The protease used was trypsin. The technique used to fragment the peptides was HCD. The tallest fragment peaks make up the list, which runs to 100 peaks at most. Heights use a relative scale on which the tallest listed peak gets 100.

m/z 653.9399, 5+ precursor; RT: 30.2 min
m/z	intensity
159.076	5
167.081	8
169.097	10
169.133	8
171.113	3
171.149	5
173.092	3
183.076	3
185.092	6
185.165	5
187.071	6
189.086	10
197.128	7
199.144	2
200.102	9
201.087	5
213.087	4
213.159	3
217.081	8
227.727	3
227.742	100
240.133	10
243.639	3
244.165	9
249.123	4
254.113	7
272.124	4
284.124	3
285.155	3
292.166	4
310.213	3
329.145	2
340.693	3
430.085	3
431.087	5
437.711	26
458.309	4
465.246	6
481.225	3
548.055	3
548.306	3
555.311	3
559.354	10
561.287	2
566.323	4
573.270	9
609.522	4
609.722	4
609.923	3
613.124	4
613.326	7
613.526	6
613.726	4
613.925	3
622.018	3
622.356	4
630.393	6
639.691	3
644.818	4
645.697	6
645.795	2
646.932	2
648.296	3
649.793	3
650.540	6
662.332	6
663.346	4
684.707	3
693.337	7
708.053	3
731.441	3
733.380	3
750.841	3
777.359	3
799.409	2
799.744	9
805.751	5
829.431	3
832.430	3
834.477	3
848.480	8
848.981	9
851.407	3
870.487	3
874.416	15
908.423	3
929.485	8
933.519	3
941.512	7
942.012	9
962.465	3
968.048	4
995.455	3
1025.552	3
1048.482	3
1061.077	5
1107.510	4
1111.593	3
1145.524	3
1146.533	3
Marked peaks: 244.165 -> y2 +PK; 561.287 -> y5 +TSE; 662.332 -> y6 +T; 777.359 -> y7 +D; 874.416 -> y8 +P; 437.711 -> y8^2; 481.225 -> y9^2 +S; 1048.482 -> y10 +S; 1145.524 -> y11 +P; 573.270 -> y11^2; 187.071 -> b2 +AD; 284.124 -> b3 +P; 941.512 -> b18^2; 1025.552 -> b20^2 +PA; 1061.077 -> b21^2 +A; 159.076 -> a2; 650.540 -> p-NH3^5; 942.012 -> b18^2 13C; 1146.533 -> y11 13C
Likeliest peptide: ADPVLLNNHSNLKPAPTVPAAPSSPDTTSEPK (very likely, 90%)
Elemental formula: C142H229N39O49
Monoisotopic mass: 3264.6626 Da
Bonds covered: 12 of 31
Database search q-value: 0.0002